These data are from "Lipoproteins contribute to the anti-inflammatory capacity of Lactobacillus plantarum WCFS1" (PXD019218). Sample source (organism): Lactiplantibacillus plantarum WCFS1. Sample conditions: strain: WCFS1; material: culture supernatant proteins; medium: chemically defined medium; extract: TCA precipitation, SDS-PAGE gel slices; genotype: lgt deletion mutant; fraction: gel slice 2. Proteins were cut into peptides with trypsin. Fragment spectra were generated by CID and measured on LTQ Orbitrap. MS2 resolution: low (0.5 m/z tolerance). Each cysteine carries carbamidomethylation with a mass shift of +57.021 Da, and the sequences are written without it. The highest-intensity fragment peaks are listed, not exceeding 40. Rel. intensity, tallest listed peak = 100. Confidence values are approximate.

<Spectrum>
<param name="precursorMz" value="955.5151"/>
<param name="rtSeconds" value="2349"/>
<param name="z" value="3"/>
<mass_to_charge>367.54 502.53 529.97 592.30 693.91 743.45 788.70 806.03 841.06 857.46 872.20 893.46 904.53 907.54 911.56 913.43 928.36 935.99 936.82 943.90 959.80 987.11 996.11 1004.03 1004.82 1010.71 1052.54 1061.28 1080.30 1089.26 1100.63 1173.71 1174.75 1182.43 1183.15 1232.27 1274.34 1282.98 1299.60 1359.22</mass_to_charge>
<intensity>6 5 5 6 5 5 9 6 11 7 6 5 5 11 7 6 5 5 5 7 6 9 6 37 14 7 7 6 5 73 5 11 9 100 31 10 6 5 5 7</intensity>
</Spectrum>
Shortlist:
1) ANDTVWGLAQQHGVSVQSIEKLNQIK via the M+1 peak 0.85
Modified residues: none; Precursor neutral mass: 2863.523 Da (M+1 peak); Order not shown by the fragments: A1-V5, G7-L8, Q11-V14, V16-I25
Ions assigned: 693.91 = y12++ | 788.70 = y21+++ | 857.46 = b8+ | 904.53 = y16++ | 911.56 = b9-NH3+ | 928.36 = b9+ | 1004.03 = y18++ | 1089.26 = y20++ | 1182.43 = y21++ | 1299.60 = y11+ | 1359.22 = b25++